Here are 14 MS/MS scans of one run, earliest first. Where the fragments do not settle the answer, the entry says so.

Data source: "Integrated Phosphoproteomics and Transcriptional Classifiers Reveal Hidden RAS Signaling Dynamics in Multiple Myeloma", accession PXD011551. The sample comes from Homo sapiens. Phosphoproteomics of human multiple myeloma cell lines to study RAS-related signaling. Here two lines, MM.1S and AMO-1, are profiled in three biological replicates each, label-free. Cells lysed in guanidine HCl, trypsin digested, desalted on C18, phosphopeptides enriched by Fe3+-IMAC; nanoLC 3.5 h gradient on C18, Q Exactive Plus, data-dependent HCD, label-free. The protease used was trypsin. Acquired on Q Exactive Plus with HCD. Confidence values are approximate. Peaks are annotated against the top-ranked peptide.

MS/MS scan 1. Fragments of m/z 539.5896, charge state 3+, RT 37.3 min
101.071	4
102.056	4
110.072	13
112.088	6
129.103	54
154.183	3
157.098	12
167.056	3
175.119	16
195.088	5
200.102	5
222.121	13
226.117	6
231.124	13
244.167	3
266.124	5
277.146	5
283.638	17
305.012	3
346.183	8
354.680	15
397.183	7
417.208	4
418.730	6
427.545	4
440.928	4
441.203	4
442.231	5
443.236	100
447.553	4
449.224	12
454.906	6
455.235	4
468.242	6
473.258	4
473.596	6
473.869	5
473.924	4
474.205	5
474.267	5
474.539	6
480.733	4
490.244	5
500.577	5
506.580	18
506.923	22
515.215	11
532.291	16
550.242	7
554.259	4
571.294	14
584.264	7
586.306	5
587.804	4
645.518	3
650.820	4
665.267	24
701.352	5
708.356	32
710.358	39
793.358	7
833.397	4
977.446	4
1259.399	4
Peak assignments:
- 101.071: immonium Q
- 102.056: immonium E
- 110.072: immonium H
- 112.088: immonium R-17
- 129.103: a2
- 157.098: b2
- 175.119: y1
- 222.121: y5^2
- 226.117: b3-98
- 266.124: int. HQ
- 346.183: y4
- 354.680: y7^2
- 418.730: y8^2
- 443.236: y5
- 532.291: y10^2
- 571.294: y6
- 587.804: y11-18^2
- 708.356: y7
- 710.358: y14-98^2
Candidate sequences:
1) VGS[+79.9663]TENIKHQPGGGR (prob. 0.80)
2) VGST[+79.9663]ENIKHQPGGGR (prob. 0.20)
Measured neutral mass: 1615.747 Da

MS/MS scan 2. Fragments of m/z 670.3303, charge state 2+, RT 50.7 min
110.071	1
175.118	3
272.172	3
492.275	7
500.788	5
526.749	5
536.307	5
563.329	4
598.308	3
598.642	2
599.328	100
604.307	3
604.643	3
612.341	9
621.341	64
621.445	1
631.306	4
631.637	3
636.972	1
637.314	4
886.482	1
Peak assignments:
- 175.118: y1
- 272.172: y2
- 492.275: y9-17^2
- 500.788: y9^2
- 536.307: y10^2
- 563.329: y5
- 621.341: parent-98^2
- 886.482: y8-17
Candidate sequences:
1) TS[+79.9663]APPSRPPPPR (prob. 0.65)
2) T[+79.9663]SAPPSRPPPPR (prob. 0.25)
Measured neutral mass: 1338.646 Da

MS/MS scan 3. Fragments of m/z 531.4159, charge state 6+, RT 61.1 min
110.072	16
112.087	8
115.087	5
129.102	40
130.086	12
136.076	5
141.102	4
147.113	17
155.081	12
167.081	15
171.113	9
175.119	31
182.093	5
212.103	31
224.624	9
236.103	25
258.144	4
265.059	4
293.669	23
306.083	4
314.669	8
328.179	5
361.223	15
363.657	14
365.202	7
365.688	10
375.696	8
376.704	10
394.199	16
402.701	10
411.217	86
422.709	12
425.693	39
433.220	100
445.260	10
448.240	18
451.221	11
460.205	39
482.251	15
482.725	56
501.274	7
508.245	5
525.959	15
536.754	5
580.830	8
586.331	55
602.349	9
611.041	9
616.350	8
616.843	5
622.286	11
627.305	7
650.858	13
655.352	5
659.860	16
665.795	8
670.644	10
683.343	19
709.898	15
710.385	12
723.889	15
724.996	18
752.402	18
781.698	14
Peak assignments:
- 110.072: immonium H
- 112.087: immonium R-17
- 130.086: y3^3
- 136.076: immonium Y
- 175.119: y1
- 224.624: b4-98^2
- 363.657: b6-18^2
- 365.202: b3
- 365.688: y9^2
- 394.199: y10^2
- 422.709: y11^2
- 445.260: y4
- 448.240: b4-98
- 451.221: y12^2
- 508.245: y14^2
- 536.754: y15^2
- 622.286: y18^2
- 665.795: y19^2
- 670.644: y25^3
- 724.996: y26^3
- 781.698: y28^3
Candidate sequences:
1) RAHT[+79.9663]PTPGIYMGRPTHSGGGGGGGGGGGGGGGGRR (prob. 0.80)
2) RAHTPT[+79.9663]PGIYMGRPTHSGGGGGGGGGGGGGGGGRR (prob. 0.05)
Measured neutral mass: 3182.452 Da

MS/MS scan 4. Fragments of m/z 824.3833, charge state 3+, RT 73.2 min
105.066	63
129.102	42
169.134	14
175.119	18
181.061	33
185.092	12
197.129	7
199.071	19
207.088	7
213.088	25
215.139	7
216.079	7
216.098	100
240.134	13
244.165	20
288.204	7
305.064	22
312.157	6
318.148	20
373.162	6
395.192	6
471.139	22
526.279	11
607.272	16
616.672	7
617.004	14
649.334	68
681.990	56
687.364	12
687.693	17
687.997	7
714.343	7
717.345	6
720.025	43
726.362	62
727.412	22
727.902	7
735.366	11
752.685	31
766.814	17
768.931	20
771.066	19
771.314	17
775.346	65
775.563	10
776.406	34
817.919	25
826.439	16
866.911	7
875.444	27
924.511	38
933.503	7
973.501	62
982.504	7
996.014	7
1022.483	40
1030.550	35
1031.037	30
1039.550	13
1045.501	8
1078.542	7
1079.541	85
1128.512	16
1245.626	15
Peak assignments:
- 175.119: y1
- 199.071: b2-17
- 216.098: b2
- 288.204: y2
- 312.157: int. DPV
- 526.279: y8^2
- 607.272: b6-17
- 727.412: y13-98^2
- 752.685: y19^3
- 776.406: y13^2
- 817.919: y14-98^2
- 826.439: y6
- 866.911: y14^2
- 875.444: y15-98^2
- 973.501: y17-98^2
- 1022.483: y17^2
- 1079.541: y19-98^2
- 1128.512: y19^2
Candidate sequences:
1) SQPDPVDT[+79.9663]PTSSKPQSKRS[+79.9663]LR (prob. 0.30)
2) SQPDPVDT[+79.9663]PTSSKPQS[+79.9663]KRSLR (prob. 0.20)
3) SQPDPVDT[+79.9663]PTSS[+79.9663]KPQSKRSLR (prob. 0.15)
4) SQPDPVDT[+79.9663]PTS[+79.9663]SKPQSKRSLR (prob. 0.10)
Measured neutral mass: 2470.128 Da

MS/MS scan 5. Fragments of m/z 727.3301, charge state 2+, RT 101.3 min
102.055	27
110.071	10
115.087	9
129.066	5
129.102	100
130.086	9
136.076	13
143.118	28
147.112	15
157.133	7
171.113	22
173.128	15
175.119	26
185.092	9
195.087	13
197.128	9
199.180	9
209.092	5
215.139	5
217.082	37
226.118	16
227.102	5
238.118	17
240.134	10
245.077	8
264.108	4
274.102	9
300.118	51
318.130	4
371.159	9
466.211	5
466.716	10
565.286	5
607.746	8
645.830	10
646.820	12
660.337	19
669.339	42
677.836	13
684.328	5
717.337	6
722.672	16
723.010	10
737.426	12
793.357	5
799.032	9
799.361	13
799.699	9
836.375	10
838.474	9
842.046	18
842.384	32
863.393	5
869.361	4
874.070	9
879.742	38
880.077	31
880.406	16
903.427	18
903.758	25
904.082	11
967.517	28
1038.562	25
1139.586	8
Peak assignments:
- 102.055: immonium E
- 199.180: a2
- 217.082: y2-98
- 318.130: y3-98
- 737.426: b7
- 838.474: b8
- 967.517: b9
Candidate sequences:
1) LIRGPAETEATT[+79.9663]D (prob. 0.85)
2) LIRGPAETEAT[+79.9663]TD (prob. 0.05)
Molecular formula: C57H97N16O26P | Mass error: -2.8 ppm | Bonds covered: 3 of 12 | Measured neutral mass: 1452.646 Da

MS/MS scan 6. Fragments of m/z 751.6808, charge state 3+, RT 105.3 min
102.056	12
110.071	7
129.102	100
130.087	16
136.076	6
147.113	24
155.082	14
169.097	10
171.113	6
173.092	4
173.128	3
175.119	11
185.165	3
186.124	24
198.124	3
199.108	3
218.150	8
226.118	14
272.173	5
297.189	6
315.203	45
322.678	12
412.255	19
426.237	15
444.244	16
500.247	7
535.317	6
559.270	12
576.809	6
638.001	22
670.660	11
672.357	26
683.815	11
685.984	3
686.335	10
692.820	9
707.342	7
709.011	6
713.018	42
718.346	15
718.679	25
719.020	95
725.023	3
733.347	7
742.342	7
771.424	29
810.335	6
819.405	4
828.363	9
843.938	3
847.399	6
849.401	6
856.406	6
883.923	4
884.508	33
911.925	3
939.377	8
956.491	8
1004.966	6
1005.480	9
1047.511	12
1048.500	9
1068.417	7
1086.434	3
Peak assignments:
- 102.056: immonium E
- 129.102: y1-18
- 130.087: y1-17
- 147.113: y1
- 169.097: b2-17
- 186.124: b2
- 218.150: y2
- 272.173: a3
- 315.203: y3
- 426.237: y4-18
- 444.244: y4
- 500.247: b5
- 535.317: y10^2
- 559.270: y5
- 672.357: y6
- 692.820: b14-98^2
- 719.020: parent-98^3
- 771.424: y7
- 856.406: b17-98^2
- 884.508: y8
- 1004.966: b20-98^2
- 1086.434: b11-98
Candidate sequences:
1) KGNAEGSS[+79.9663]DEEGKLVIDEPAK (prob. 0.55)
2) KGNAEGS[+79.9663]SDEEGKLVIDEPAK (prob. 0.45)
Measured neutral mass: 2252.021 Da

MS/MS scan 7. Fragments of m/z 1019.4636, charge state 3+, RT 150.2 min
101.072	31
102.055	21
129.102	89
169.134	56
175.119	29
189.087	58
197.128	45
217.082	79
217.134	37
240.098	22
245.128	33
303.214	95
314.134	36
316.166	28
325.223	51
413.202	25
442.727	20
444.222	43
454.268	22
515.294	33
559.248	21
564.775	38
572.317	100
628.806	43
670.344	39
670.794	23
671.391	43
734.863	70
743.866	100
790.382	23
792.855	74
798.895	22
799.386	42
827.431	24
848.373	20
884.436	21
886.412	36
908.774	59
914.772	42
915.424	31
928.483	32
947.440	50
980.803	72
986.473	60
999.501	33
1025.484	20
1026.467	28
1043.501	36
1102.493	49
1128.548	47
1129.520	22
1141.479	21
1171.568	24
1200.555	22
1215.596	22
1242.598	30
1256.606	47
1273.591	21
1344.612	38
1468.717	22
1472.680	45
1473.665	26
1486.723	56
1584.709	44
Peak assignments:
- 101.072: immonium Q
- 102.055: immonium E
- 129.102: y1-18
- 169.134: int. PV-28
- 189.087: a2
- 197.128: int. PV
- 217.082: b2
- 217.134: int. PF-28
- 245.128: int. PF
- 303.214: y2
- 314.134: b3
- 316.166: int. PFA
- 325.223: int. PVK
- 413.202: b4
- 444.222: int. QPFA
- 454.268: int. EPVK
- 515.294: y4
- 559.248: int. PFAQD
- 572.317: y5
- 670.344: b6
- 670.794: y12^2
- 671.391: y6
- 743.866: y14-98^2
- 792.855: y14^2
- 799.386: b7
- 827.431: y8-98
- 848.373: y15-17^2
- 886.412: b8
- 928.483: y9-98
- 947.440: y25^3
- 1026.467: y9
- 1043.501: y10-98
- 1102.493: b10
- 1129.520: y20^2
- 1141.479: y10
- 1171.568: y11-98
- 1215.596: b11
- 1242.598: y12-98
- 1273.591: y23-98^2
- 1344.612: b12
- 1472.680: b13
- 1486.723: y14-98
- 1584.709: y14
Candidate sequences:
1) SEPVKEESSELEQPFAQDTSS[+79.9663]VGPDRK (prob. 0.65)
2) SEPVKEESSELEQPFAQDTS[+79.9663]SVGPDRK (prob. 0.30)
Measured neutral mass: 3055.369 Da

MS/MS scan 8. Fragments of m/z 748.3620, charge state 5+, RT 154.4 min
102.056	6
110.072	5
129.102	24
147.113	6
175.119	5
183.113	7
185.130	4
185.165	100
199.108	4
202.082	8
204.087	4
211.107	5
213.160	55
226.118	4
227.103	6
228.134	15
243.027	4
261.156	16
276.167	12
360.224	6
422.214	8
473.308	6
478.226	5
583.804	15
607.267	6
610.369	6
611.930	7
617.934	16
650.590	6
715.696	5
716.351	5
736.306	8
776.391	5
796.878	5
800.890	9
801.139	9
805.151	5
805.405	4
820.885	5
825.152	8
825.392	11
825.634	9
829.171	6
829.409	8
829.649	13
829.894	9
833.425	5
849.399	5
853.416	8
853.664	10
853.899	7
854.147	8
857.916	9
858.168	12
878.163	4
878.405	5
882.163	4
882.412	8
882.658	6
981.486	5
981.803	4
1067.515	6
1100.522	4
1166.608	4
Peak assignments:
- 102.056: immonium E
- 110.072: immonium H
- 129.102: y1-18
- 147.113: y1
- 185.165: a2
- 213.160: b2
- 228.134: int. GAV
- 261.156: y2
- 360.224: y3
- 473.308: y4
- 583.804: y10-98^2
- 610.369: y5
- 1166.608: y10-98
Candidate sequences:
1) LVINS[+79.9663]GNGAVEDRKPSGLNGEASKS[+79.9663]QEMVHLVNK (prob. 0.25)
2) LVINSGNGAVEDRKPSGLNGEAS[+79.9663]KS[+79.9663]QEMVHLVNK (prob. 0.20)
3) LVINSGNGAVEDRKPS[+79.9663]GLNGEASKS[+79.9663]QEMVHLVNK (prob. 0.15)
Measured neutral mass: 3736.774 Da

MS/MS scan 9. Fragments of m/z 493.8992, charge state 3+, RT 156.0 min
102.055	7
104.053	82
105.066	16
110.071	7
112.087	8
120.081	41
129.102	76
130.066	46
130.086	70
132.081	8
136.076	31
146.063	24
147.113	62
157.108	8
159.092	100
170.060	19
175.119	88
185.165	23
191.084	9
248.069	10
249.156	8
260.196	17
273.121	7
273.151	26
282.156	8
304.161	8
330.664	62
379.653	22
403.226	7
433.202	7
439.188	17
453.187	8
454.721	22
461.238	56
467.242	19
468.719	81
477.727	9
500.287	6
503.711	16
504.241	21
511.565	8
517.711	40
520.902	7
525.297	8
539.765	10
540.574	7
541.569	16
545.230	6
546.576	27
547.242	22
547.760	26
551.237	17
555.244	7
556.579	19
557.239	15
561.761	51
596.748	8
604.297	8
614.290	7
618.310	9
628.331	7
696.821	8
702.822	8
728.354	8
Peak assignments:
- 102.055: immonium E
- 112.087: immonium R-17
- 120.081: immonium F
- 129.102: y1-18
- 130.086: y1-17
- 136.076: immonium Y
- 147.113: y1
- 157.108: b2^2
- 159.092: immonium W
- 260.196: y2
- 273.151: b4-98^2
- 330.664: b5-98^2
- 379.653: b5^2
- 453.187: b6^2
- 461.238: parent-98^3
- 468.719: b7-98^2
- 517.711: b7^2
- 561.761: b8-98^2
Candidate sequences:
1) RRYS[+79.9663]DFEWLK (prob. 0.99)
Molecular formula: C65H95N18O20P | Mass error: +3.4 ppm | Bonds covered: 6 of 9 | Measured neutral mass: 1478.676 Da

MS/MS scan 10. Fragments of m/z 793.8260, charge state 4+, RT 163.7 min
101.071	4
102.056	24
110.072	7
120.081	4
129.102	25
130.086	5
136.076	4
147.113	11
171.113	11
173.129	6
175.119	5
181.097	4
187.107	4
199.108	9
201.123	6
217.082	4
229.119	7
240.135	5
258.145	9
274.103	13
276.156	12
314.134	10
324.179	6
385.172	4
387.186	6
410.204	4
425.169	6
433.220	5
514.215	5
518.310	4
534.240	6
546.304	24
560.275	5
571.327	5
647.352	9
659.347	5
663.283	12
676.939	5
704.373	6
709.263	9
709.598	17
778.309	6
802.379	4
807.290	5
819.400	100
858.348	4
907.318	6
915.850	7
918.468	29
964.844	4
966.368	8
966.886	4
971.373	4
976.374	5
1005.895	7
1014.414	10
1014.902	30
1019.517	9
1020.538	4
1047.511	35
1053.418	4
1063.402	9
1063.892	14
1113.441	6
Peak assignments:
- 102.056: immonium E
- 110.072: immonium H
- 120.081: immonium F
- 129.102: y1-18
- 130.086: y1-17
- 147.113: y1
- 171.113: int. PT-28
- 181.097: int. PT-18
- 199.108: int. PT
- 201.123: int. VE-28
- 217.082: int. TD
- 229.119: int. VE
- 258.145: y2-18
- 274.103: int. TGD
- 276.156: y2
- 314.134: int. PTD
- 324.179: b5^2
- 385.172: int. PTDA
- 387.186: y3-18
- 410.204: b7^2
- 433.220: b3
- 514.215: int. PTDAE
- 518.310: a4
- 534.240: y4
- 546.304: b4
- 647.352: b5
- 663.283: y5
- 704.373: b6
- 709.263: y17^3
- 709.598: y17^3 iso1
- 802.379: b7-17
- 819.400: b7
- 918.468: b8
- 976.374: y8-17
- 1014.414: y17-98^2
- 1019.517: a9
- 1047.511: b9
- 1063.402: y17^2
- 1113.441: y9-17
Candidate sequences:
1) REFITGDVEPTDAES[+79.9663]EWHSENEEEEK (prob. 0.45)
2) REFITGDVEPTDAESEWHS[+79.9663]ENEEEEK (prob. 0.30)
3) REFITGDVEPT[+79.9663]DAESEWHSENEEEEK (prob. 0.15)
Measured neutral mass: 3171.275 Da

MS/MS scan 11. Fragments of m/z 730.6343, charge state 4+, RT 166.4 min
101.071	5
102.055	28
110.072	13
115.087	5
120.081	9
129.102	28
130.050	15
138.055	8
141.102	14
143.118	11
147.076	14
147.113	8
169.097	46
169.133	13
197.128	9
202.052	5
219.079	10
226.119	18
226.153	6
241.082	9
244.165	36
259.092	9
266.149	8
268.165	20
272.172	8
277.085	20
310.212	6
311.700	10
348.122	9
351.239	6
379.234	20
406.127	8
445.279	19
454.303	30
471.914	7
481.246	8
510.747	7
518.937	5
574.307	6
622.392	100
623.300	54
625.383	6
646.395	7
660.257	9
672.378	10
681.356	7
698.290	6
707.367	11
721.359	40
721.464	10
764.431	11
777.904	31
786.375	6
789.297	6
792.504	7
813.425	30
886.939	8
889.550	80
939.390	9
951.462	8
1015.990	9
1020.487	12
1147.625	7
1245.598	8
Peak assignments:
- 101.071: immonium Q
- 102.055: immonium E
- 129.102: y1-18
- 141.102: int. AP-28
- 143.118: a2
- 147.113: y1
- 169.097: int. AP
- 169.133: int. PV-28
- 197.128: int. PV
- 219.079: int. AM[+15.9949]
- 226.119: int. PQ
- 226.153: y2-18
- 241.082: int. EE-18
- 244.165: y2
- 259.092: int. EE
- 266.149: int. PAP
- 268.165: int. PAV
- 277.085: int. M[+15.9949]E
- 310.212: int. PVI
- 311.700: y6^2
- 348.122: int. AM[+15.9949]E
- 379.234: int. PAPL
- 406.127: int. M[+15.9949]EE
- 445.279: y9^2
- 454.303: y4
- 481.246: b13^3
- 510.747: b9^2
- 518.937: b14^3
- 622.392: y6
- 623.300: b11^2
- 625.383: b6-98
- 672.378: b13-98^2
- 721.359: b13^2
- 721.464: y7
- 764.431: b15-98^2
- 777.904: b14^2
- 792.504: y8
- 813.425: b15^2
- 886.939: b16^2
- 889.550: y9
- 951.462: b17^2
- 1015.990: b18^2
- 1020.487: b9
- 1147.625: y11
- 1245.598: b11
Candidate sequences:
1) AVTKRS[+79.9663]PEAPQPVIAM[+15.9949]EEPAVPAPLPK (prob. 0.85)
2) AVT[+79.9663]KRSPEAPQPVIAM[+15.9949]EEPAVPAPLPK (prob. 0.15)
Molecular formula: C127H212N33O41PS | Mass error: +3.6 ppm | Bonds covered: 14 of 26 | Measured neutral mass: 2918.508 Da

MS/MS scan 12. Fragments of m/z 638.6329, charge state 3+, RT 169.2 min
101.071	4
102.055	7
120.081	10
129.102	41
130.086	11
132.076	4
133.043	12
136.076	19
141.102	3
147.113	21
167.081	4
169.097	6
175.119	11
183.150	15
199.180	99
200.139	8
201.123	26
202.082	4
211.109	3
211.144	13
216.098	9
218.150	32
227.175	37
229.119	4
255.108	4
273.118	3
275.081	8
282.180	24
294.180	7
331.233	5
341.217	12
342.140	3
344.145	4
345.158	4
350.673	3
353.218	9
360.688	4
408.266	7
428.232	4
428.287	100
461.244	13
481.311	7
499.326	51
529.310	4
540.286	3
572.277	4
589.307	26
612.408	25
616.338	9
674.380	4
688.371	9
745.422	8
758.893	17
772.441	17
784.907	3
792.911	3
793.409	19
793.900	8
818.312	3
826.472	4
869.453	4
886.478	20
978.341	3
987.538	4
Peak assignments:
- 129.102: y1-18
- 130.086: y1-17
- 133.043: immonium C(cam)
- 141.102: int. AP-28
- 147.113: y1
- 169.097: int. AP
- 183.150: int. PL-28
- 199.180: a2
- 200.139: y2-18
- 201.123: y2-17
- 202.082: int. SN
- 211.144: int. PL
- 216.098: int. TN
- 218.150: y2
- 227.175: b2
- 255.108: int. SNA-18
- 273.118: int. SNA
- 275.081: int. NC[+57.0215]
- 282.180: int. LAP
- 331.233: y3
- 345.158: int. C[+57.0215]LA
- 353.218: int. APLA
- 428.287: y4
- 499.326: y5
- 612.408: y6
- 772.441: y7
- 869.453: y8-17
- 886.478: y8
- 987.538: y9
Candidate sequences:
1) IISNAS[+79.9663]C[+57.0215]TTNC[+57.0215]LAPLAK (prob. 0.75)
2) IIS[+79.9663]NASC[+57.0215]TTNC[+57.0215]LAPLAK (prob. 0.15)
3) IISNASC[+57.0215]T[+79.9663]TNC[+57.0215]LAPLAK (prob. 0.05)
Measured neutral mass: 1912.877 Da

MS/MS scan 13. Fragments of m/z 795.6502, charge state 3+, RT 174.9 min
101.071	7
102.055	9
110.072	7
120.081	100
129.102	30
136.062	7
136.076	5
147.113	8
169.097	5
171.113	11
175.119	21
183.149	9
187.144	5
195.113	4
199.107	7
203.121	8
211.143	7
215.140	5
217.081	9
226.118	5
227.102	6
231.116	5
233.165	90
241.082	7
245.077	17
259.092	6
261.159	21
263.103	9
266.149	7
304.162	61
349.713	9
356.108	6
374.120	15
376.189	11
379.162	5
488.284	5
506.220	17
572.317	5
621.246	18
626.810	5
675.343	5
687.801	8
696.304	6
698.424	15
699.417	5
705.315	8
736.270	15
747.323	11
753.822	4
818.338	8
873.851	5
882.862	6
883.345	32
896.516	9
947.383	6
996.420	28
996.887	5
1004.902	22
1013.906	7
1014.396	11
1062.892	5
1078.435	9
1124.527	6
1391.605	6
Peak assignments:
- 102.055: immonium E
- 120.081: immonium F
- 175.119: y1
- 217.081: int. DE-28
- 233.165: a2
- 241.082: int. EE-18
- 245.077: int. DE
- 259.092: int. EE
- 261.159: b2
- 263.103: int. FD
- 304.162: y2
- 356.108: int. DEE-18
- 374.120: int. DEE
- 376.189: b3
- 506.220: y4
- 621.246: y5
- 705.315: y12-98^2
- 736.270: y6
- 873.851: b14-18^2
- 883.345: y7
- 996.420: y8
- 1013.906: y17-98^2
- 1062.892: y17^2
- 1124.527: y9
Candidate sequences:
1) LFDEEEDSS[+79.9663]EKLFDDSDER (prob. 0.50)
2) LFDEEEDS[+79.9663]SEKLFDDSDER (prob. 0.50)
Measured neutral mass: 2383.929 Da

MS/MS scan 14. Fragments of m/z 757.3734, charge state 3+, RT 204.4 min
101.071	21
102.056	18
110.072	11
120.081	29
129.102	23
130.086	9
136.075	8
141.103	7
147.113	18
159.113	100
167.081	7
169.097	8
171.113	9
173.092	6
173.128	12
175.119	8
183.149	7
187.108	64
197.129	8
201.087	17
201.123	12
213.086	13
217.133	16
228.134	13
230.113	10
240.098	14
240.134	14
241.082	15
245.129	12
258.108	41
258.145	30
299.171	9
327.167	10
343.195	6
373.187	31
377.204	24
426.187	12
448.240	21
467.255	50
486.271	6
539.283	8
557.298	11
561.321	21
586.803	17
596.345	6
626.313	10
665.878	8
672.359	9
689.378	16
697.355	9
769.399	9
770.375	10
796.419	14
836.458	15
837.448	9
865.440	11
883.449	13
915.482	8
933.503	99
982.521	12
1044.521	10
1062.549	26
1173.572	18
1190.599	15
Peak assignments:
- 101.071: immonium Q
- 102.056: immonium E
- 120.081: immonium F
- 129.102: y1-18
- 130.086: y1-17
- 147.113: y1
- 159.113: a2
- 169.097: b2-18
- 171.113: int. VA
- 173.092: int. AT
- 173.128: int. LS-28
- 187.108: b2
- 201.087: int. AE
- 201.123: int. LS
- 217.133: int. PF-28
- 228.134: int. VQ
- 230.113: int. QE-28
- 240.098: int. QE-18
- 240.134: b3-18
- 245.129: int. PF
- 258.108: int. QE
- 258.145: b3
- 373.187: int. PFQ
- 377.204: y3
- 448.240: y4
- 467.255: y8^2
- 486.271: int. PFQL
- 539.283: b6-18
- 557.298: b6
- 561.321: y5
- 586.803: y10-18^2
- 626.313: b7-18
- 672.359: y6-17
- 689.378: y6
- 770.375: b9-98
- 836.458: y7
- 883.449: b10-98
- 915.482: y8-18
- 933.503: y8
- 982.521: b11-98
- 1044.521: y9-18
- 1062.549: y9
- 1173.572: y10-17
- 1190.599: y10
Candidate sequences:
1) SVAEGLSGS[+79.9663]LVQEPFQLATEK (prob. 0.55)
2) SVAEGLS[+79.9663]GSLVQEPFQLATEK (prob. 0.40)
Measured neutral mass: 2269.098 Da